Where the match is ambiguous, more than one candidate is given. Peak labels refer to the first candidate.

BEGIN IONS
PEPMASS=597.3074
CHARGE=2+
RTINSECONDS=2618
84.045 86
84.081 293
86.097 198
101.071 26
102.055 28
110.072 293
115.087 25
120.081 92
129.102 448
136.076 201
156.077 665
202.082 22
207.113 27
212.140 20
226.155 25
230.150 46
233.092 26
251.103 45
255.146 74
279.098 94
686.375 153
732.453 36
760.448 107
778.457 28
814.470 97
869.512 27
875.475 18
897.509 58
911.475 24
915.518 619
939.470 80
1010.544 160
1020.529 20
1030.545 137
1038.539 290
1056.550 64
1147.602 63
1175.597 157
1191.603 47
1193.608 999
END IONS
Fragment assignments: y1 +H 156.077, y2 +V 255.146, y6 686.375, y7 +K 814.470, y8 +T 915.518, y9 +D 1030.545, b2 +YD 279.098, b8 939.470, b9 +V 1038.539, y8-18 897.509, b9-18 1020.529, a2 251.103, a8 911.475, a9 1010.544, parent 1193.608, int(TK-18) 212.140, int(TK) 230.150, immonium K-17 84.081, immonium H 110.072, immonium F 120.081, immonium Y 136.076
Peptide matches:
* YDTKGRFAVH	confident, 99%
PTMs: none | Theoretical neutral mass: 1192.5989 Da | Mass error: +1.1 ppm | Explained intensity: 75% | Cleavages seen: 6 of 9 | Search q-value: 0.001 | Observed mass: 1192.600 Da | Order not shown by the fragments: G5-A8

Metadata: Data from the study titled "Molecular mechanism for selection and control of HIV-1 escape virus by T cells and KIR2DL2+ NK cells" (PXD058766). Organisms in this study: Homo sapiens and Human immunodeficiency virus 1. A protease was not used on the sample before the peptides were measured. Mass spectrometer: Q Exactive HF.